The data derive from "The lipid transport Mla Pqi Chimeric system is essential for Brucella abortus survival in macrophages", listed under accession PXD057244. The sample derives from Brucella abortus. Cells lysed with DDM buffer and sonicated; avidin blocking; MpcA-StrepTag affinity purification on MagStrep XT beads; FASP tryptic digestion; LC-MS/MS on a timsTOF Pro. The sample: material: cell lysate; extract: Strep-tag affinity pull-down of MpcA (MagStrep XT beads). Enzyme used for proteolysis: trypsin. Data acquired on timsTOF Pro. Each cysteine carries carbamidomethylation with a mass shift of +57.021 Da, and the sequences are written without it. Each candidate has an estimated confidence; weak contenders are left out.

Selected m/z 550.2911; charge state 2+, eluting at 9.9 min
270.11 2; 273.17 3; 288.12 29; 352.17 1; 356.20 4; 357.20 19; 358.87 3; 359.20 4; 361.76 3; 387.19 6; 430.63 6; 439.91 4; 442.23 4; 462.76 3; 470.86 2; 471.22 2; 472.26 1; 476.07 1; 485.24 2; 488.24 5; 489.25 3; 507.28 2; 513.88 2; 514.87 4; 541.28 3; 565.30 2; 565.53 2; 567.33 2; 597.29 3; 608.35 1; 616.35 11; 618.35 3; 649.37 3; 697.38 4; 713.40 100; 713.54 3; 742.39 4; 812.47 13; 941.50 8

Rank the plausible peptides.
SAEVPKESPR, probability 0.99

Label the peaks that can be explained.
713.40: y6, 288.12: b3, 357.20: y6++, 812.47: y7, 616.35: y5, 941.50: y8, 387.19: b4, 488.24: y4, 442.23: int(PKES), 359.20: y3, 541.28: prec-H2O++, 270.11: b3-H2O, 471.22: y4-NH3

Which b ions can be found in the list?
b3 and b4.

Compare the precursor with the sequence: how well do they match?
The calculated m/z equals 550.2907; accordingly, the error equals +0.6 ppm.